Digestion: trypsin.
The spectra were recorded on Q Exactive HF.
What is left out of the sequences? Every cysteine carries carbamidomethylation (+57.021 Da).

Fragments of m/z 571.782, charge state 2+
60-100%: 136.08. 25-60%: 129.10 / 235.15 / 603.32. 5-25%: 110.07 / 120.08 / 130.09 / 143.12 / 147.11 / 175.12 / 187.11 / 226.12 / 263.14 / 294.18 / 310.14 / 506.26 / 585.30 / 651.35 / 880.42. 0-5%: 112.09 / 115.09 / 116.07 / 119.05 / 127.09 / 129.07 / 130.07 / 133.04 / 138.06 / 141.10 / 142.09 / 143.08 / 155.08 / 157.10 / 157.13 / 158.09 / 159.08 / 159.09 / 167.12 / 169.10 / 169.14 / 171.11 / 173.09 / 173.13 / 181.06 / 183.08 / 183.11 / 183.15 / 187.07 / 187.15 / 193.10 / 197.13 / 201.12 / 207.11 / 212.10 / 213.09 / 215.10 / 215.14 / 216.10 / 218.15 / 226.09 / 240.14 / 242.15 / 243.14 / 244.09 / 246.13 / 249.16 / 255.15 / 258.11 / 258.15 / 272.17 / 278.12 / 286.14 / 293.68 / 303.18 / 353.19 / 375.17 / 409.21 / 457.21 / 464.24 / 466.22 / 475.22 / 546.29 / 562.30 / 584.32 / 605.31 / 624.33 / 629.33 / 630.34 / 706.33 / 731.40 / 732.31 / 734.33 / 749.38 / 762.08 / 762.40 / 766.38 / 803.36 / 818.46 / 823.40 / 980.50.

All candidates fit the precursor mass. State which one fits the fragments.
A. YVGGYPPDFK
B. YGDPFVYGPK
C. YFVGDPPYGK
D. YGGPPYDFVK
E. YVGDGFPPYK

Option A: YVGGYPPDFK. The counts of b and y ions that match are 9 for A, 1 for B, 1 for C, 3 for D and 5 for E.

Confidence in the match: 0.99
Fragment matches: {"imm. F": 120.08, "y1-H2O+": 129.10, "y1-NH3+": 130.09, "imm. Y": 136.08, "y1+": 147.11, "int. VG": 157.10, "int. PD": 213.09, "a2+": 235.15, "b2+": 263.14, "int. GGY": 278.12, "y2+": 294.18, "int. PPD": 310.14, "int. GGYP": 375.17, "y3+": 409.21, "int. PPDF": 457.21, "y4+": 506.26, "y5+": 603.32, "y6+": 766.38, "y7+": 823.40, "y8+": 880.42}